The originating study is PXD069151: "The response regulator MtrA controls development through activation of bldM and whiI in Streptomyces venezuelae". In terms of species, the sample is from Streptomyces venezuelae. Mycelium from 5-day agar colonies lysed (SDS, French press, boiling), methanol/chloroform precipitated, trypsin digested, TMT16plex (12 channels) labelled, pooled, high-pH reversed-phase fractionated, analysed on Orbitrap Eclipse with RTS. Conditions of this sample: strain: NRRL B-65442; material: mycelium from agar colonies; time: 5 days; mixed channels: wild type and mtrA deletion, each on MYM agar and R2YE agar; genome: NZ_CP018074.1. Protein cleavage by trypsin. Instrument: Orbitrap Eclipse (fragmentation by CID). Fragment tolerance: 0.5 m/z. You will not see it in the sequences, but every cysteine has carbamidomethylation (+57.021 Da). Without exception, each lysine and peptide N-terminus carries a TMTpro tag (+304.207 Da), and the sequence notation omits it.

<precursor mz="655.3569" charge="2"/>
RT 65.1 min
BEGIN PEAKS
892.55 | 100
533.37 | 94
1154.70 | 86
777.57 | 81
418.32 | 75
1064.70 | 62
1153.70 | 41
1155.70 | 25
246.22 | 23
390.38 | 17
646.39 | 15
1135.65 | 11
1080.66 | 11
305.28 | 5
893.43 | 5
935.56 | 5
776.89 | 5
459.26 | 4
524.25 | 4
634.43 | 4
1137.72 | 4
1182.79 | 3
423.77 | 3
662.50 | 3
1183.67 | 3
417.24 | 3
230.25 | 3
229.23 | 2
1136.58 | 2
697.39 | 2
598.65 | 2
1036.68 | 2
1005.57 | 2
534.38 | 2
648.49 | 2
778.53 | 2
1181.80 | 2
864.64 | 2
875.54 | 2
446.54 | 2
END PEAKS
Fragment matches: 246.22 y2 +AR | 533.37 y5 +SAE | 648.49 y6 +D | 892.55 y8 +PF | 418.32 b1 +L | 662.50 b3 +PF | 777.57 b4 +D | 864.64 b5 +S | 935.56 b6 +A | 1064.70 b7 +E | 1135.65 b8 +A | 229.23 y2-17 | 875.54 y8-17 | 390.38 a1 | 634.43 a3 | 1036.68 a7 | 646.39 precursor-18(2+) | 534.38 y5 iso1 | 778.53 b4 iso1 | 893.43 y8 iso1 | 1136.58 b8 iso1
Candidates:
1. LPFDSAEAR (0.99)
Intensity explained: 71%; Bond coverage: 7 of 8; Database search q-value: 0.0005; Protein: Ribonucleoside-diphosphate reductase (DEJ46_12945, A0A5P2AUL5); Location: 519-527; Taxon: Streptomyces venezuelae